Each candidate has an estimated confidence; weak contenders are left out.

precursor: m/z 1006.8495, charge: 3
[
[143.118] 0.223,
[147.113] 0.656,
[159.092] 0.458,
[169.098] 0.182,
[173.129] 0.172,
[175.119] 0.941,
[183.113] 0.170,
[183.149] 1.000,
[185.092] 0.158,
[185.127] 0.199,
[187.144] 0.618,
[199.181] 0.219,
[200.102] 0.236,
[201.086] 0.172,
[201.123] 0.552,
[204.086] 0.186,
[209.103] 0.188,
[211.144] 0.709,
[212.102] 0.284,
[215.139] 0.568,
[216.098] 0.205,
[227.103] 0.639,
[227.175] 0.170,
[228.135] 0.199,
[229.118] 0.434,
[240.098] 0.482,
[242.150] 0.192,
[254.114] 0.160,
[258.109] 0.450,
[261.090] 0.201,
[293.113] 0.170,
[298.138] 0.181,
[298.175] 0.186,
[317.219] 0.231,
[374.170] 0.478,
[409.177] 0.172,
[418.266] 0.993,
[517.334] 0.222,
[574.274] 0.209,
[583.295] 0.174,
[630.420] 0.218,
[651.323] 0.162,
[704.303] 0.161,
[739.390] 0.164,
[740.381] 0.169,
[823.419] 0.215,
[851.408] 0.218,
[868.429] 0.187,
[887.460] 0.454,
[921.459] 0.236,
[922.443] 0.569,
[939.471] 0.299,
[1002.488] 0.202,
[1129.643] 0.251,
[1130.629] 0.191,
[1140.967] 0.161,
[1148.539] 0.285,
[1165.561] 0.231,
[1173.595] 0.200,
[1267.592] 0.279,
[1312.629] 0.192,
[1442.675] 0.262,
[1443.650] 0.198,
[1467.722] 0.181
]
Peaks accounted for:
  147.11 y1 +K
  317.22 y3 +GI
  418.27 y4 +T
  517.33 y5 +V
  630.42 y6 +L
  1129.64 y10
  739.39 b7
  868.43 b8 +E
  939.47 b9 +A
  1165.56 b11 +PE
  1312.63 b12 +F
  201.12 y4-NH3^2
  651.32 b6-NH3
  851.41 b8-NH3
  921.46 b9-H2O
  922.44 b9-NH3
  1148.54 b11-NH3
  574.27 b11-H2O^2
  298.14 internal EAP
  374.17 internal PEF
Suggested sequence: QFAAIHAEAPEFMEMSVEQEILVTGIK
Reliability: 0.90
Could also be: none found
Calculated mass: 3017.4878 Da | Intensity explained: 33% | Bonds covered: 11 of 26 | Neutral mass: 3017.527 Da | Stretches of unproven order: Q1-A7, P10-E11, M13-V17, E18-I21, G25-I26

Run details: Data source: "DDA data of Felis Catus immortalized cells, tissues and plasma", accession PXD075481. Organism of origin: Felis catus. Sample details: material: brain tissue; health: healthy. Digestion was done with trypsin. Instrument: Q Exactive HF; fragmentation: HCD.